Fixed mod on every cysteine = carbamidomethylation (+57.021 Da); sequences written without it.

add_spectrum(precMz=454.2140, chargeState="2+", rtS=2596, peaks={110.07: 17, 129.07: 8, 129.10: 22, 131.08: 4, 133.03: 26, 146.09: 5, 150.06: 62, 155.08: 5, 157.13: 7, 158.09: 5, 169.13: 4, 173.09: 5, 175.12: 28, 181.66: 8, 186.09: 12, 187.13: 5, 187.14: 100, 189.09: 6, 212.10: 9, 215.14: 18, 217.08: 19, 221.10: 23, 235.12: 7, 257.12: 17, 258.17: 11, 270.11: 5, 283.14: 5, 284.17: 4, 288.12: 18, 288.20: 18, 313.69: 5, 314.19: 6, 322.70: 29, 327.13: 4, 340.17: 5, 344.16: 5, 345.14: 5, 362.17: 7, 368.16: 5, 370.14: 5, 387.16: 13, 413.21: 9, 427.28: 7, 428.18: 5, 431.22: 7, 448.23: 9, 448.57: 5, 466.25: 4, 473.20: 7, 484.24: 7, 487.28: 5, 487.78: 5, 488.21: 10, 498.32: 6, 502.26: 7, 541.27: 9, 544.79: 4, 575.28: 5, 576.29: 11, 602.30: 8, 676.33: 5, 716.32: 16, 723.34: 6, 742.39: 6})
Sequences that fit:
1) TISEAGQAM 99%
Elemental formula: C36H62N10O15S | Precursor error: +1.9 ppm | Cleavages seen: 5 of 8 | Protein: 6 kDa early secretory antigenic target (esxA, P9WNK7) | Organism: Mycobacterium tuberculosis | Neutral mass: 906.413 Da
Fragment ions: {"y1": 150.06, "a2": 187.14, "b2": 215.14, "y2": 221.10, "internal-AGQ": 257.12, "internal-SEA-H2O": 270.11, "b3-H2O": 284.17, "internal-SEA": 288.12, "internal-SEAG": 345.14, "b4-H2O": 413.21, "b4": 431.22, "b5-H2O": 484.24, "b5": 502.26, "b6-H2O": 541.27}

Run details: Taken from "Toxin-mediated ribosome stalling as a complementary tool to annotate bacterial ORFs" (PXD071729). Sample species: Mycobacterium tuberculosis H37Rv. Digestion: trypsin. Run on Orbitrap Eclipse.